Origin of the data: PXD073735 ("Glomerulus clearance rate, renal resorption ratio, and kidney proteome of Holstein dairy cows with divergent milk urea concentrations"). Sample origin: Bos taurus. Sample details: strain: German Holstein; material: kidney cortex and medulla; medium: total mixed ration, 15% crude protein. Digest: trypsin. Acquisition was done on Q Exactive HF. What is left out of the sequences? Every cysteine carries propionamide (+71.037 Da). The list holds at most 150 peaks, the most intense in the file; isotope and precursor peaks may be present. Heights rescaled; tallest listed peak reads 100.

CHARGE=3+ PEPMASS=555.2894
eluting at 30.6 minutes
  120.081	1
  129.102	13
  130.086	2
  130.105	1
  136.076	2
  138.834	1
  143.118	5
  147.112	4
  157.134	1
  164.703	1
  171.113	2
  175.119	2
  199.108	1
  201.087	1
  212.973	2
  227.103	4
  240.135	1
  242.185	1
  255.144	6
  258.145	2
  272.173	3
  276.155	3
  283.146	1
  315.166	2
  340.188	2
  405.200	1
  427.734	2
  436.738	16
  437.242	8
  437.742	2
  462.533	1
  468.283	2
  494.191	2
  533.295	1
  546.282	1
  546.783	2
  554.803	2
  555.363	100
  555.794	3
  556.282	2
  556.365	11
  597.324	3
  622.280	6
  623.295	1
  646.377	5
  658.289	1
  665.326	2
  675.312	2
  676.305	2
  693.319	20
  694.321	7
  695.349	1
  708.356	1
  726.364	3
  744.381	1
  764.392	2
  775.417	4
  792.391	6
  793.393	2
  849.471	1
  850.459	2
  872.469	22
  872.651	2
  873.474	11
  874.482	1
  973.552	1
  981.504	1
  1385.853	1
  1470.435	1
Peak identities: 147.112 (y1 +K); 276.155 (y2 +E); 405.200 (y3 +E); 533.295 (y4 +K); 646.377 (y5 +L); 775.417 (y6 +E); 872.469 (y7 +P); 436.738 (y7 2+); 315.166 (b3 +KAD); 622.280 (b6 +SYG); 693.319 (b7 +A); 792.391 (b8 +V); 129.102 (y1-H2O); 130.086 (y1-NH3); 258.145 (y2-H2O); 427.734 (y7-H2O 2+); 675.312 (b7-H2O); 665.326 (a7); 764.392 (a8); 143.118 (int(AV-CO)); 171.113 (int(AV)); 199.108 (int(PE-CO)); 227.103 (int(PE)); 242.185 (int(LK)); 340.188 (int(PEL)); 468.283 (int(PELK)); 597.324 (int(PELKE)); 726.364 (int(PELKEE)); 136.076 (Imm-Y); 130.105 (y1-H2O 13C); 437.242 (y7 2+ 13C); 437.742 (y7 2+ 13C2); 694.321 (b7 13C); 793.393 (b8 13C); 873.474 (y7 13C); 874.482 (y7 13C2)
Top candidate: KADSYGAVPELKEEK 99%
Error: -0.1 ppm; Explained intensity: 52%; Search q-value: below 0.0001; Protein match: Hydroxysteroid dehydrogenase-like protein 2 (HSDL2, A4FUZ6); Position in protein: 284-298; Protein's organism: Bos taurus; Precursor neutral mass: 1662.846 Da; Stretches of unproven order: K1-D3, S4-G6